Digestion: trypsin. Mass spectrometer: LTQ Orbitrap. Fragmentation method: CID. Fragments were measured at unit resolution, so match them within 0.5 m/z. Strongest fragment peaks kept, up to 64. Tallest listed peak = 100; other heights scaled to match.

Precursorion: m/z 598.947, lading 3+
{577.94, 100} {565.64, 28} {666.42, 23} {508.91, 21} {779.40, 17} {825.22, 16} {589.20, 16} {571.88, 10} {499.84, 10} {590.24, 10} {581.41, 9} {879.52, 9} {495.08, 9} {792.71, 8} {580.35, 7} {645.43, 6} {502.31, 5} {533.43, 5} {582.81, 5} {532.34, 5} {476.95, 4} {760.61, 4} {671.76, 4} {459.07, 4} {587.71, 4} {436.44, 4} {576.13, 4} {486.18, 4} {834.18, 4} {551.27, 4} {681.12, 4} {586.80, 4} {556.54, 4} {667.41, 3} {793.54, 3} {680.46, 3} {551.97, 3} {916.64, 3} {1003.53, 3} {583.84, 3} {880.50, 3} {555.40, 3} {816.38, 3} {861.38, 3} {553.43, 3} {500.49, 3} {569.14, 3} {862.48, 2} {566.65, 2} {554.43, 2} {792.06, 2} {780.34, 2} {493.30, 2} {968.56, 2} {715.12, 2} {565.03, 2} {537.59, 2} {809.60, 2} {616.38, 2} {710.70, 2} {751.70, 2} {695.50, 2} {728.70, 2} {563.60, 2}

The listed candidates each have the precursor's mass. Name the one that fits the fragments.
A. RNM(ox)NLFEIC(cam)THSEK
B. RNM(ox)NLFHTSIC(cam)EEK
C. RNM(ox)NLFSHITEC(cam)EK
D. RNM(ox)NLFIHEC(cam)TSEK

C: RNM(ox)NLFSHITEC(cam)EK. b and y ions with a match: 9 for A, 10 for B, 17 for C and 9 for D.

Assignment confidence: 99%
Peaks accounted for:
  666.42 y5
  779.40 y6 +I
  1003.53 y8 +SH
  502.31 y8²⁺
  532.34 b4
  645.43 b5 +L
  879.52 b7 +FS
  508.91 b8²⁺ +H
  565.64 b9²⁺ +I
  825.22 b13²⁺
  499.84 b8-H2O²⁺
  667.41 y5 isotope
  780.34 y6 isotope
  880.50 b7 isotope